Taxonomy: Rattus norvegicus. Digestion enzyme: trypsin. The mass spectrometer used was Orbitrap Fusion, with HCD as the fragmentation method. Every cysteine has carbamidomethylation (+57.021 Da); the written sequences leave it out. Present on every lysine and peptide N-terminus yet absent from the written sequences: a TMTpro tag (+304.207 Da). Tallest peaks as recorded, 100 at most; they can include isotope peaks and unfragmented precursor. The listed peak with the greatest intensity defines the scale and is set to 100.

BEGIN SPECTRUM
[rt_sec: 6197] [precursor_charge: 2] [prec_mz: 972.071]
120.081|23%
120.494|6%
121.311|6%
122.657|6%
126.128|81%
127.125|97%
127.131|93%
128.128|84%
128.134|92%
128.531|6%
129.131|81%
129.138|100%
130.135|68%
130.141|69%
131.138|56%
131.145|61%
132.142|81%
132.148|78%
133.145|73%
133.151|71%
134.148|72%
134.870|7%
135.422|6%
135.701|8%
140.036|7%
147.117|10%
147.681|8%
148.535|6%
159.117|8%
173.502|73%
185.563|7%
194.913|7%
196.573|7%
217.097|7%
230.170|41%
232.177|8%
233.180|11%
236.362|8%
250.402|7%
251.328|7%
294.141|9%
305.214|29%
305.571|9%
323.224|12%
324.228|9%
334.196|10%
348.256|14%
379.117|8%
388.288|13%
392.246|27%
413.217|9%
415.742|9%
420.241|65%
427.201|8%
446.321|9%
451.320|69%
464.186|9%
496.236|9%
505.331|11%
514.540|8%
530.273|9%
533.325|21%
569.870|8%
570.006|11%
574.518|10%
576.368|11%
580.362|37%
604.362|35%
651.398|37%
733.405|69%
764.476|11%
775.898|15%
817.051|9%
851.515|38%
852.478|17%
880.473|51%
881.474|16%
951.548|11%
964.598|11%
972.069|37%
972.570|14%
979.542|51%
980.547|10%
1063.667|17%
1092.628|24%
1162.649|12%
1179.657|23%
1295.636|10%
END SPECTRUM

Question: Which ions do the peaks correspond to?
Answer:
imm F 120.081
tag reporter 126.128
tag reporter 127.125
tag reporter 127.131
tag reporter 128.128
tag reporter 128.134
tag reporter 129.131
tag reporter 129.138
tag reporter 130.135
tag reporter 130.141
tag reporter 131.138
tag reporter 131.145
tag reporter 132.142
tag reporter 132.148
tag reporter 133.145
tag reporter 133.151
tag reporter 134.148
intact tag 305.214
a1 392.246
b1 420.241
y1 451.320
a2 505.331
b2 533.325
a3 576.368
y2 580.362
b3 604.362
y3 651.398
b4 733.405
y4 764.476
y5 851.515
a5 852.478
b5 880.473
b5 13C 881.474
a6 951.548
y6 964.598
p^2 972.069
p^2 13C 972.570
b6 979.542
b6 13C 980.547
y7 1063.667
b7 1092.628
b8 1179.657

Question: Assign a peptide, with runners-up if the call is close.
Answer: DLAEFVISLAEK
Reliability: 99%
Close rivals: none